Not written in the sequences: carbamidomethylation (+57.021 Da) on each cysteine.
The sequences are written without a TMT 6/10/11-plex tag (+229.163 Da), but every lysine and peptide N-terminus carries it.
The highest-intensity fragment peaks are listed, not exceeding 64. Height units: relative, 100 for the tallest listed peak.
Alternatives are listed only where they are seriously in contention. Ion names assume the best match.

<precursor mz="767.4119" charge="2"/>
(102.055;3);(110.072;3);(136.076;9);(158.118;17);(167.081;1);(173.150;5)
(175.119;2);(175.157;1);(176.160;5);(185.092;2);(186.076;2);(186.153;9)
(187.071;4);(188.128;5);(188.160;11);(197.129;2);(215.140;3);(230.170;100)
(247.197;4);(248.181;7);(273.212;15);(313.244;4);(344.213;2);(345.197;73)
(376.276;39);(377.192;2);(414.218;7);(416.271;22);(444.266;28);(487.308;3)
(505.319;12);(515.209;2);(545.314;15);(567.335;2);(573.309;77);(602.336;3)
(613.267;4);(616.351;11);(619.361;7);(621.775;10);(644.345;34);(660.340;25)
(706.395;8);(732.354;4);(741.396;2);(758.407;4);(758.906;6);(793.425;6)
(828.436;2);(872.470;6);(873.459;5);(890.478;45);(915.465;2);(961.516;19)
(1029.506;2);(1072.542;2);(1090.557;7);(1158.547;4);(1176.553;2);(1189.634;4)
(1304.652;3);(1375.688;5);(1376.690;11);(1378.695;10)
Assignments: imm(E) = 102.06, int(PS-H2O) = 167.08, int(PS) = 185.09, whole tag = 230.17, b1 = 345.20, y1 = 376.28, a2 = 416.27, b2 = 444.27, y2-H2O = 487.31, y2 = 505.32, int(PSSNE) = 515.21, a3 = 545.31, b3 = 573.31, y3-NH3 = 602.34, a4 = 616.35, y3 = 619.36, b4 = 644.35, y4 = 706.40, b5 = 741.40, prec-H2O 2+ = 758.41, prec-H2O 2+ iso1 = 758.91, y5 = 793.43, b6 = 828.44, y6-H2O = 872.47, y6-NH3 = 873.46, y6 = 890.48, b7 = 915.47, y7 = 961.52, b8 = 1029.51, y8-H2O = 1072.54, y8 = 1090.56, b9 = 1158.55, y9 = 1189.63
Candidate sequences:
- DVEAPSSNEK, near certain
Calculated monoisotopic mass: 1532.8088 Da
Precursor mass error: +0.3 ppm
Matched intensity: 74%
Bonds covered: 9 of 9
Organism: Mus musculus

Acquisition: Organism of origin: Mus musculus. Conditions of this sample: strain: C57BL/6 background; material: tibialis anterior muscle; health: mixed: healthy and Duchenne muscular dystrophy models; time: 80 weeks of age; multiplexed genotypes: wild type, mdx, mdx52 (3 mice each); fraction: IEF fraction 24. Digestion was done with trypsin. How were the spectra acquired? On Q Exactive, using HCD.